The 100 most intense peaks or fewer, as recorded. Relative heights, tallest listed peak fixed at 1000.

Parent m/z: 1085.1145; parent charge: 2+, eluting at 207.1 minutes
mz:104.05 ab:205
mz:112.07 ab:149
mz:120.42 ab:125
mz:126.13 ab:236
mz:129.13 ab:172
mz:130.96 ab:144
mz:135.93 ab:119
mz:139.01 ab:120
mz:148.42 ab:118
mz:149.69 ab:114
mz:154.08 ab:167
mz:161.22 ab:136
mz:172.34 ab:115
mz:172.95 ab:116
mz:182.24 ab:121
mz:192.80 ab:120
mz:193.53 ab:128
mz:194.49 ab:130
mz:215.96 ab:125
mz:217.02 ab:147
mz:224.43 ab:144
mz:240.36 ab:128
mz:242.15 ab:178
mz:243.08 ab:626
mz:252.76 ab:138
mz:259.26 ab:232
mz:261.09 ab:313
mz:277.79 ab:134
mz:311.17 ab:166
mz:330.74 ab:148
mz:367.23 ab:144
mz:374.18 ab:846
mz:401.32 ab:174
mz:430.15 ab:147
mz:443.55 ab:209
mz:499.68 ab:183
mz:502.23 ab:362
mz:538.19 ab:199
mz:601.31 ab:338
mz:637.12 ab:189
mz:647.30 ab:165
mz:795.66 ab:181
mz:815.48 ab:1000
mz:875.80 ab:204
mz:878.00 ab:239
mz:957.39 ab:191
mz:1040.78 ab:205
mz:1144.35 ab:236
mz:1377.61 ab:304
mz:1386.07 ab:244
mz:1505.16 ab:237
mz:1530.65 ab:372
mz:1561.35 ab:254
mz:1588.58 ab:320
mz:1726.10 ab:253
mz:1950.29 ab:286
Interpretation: (+42.01)-SMLQVIVVGATNVPNVEK(+229.16)
Conf.: 90%
Modifications: acetylation on the N-terminus and a TMT 6/10/11-plex tag on K18; Formula: C93[13C]4H166N23[15N]O29S; Calculated mass: 2168.2078 Da; Error: +3.1 ppm; Explained intensity: 34%; Cleavages seen: 5 of 17; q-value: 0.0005; Source protein: C2 domain-containing protein (MGAL_10B020793, A0A8B6DMF0); Order not shown by the fragments: S1-M2, I6-V13, P14-K18
Assignments: 815.48 y5, 261.09 b2, 374.18 b3, 502.23 b4, 601.31 b5, 243.08 b2-18, 311.17 internal NVP, 104.05 M immonium, 126.13 reporter, 129.13 reporter

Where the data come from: In terms of species, the sample is from Mytilus galloprovincialis. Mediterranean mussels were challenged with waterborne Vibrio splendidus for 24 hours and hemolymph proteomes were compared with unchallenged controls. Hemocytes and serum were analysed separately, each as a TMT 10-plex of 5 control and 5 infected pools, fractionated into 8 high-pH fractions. Sample details: run type: fraction series; material: hemocytes; tmt mix: 5 control and 5 Vibrio splendidus infected pools; fraction: high pH fraction 6. Enzymatic digestion was performed using trypsin. Which instrument? LTQ Orbitrap Elite.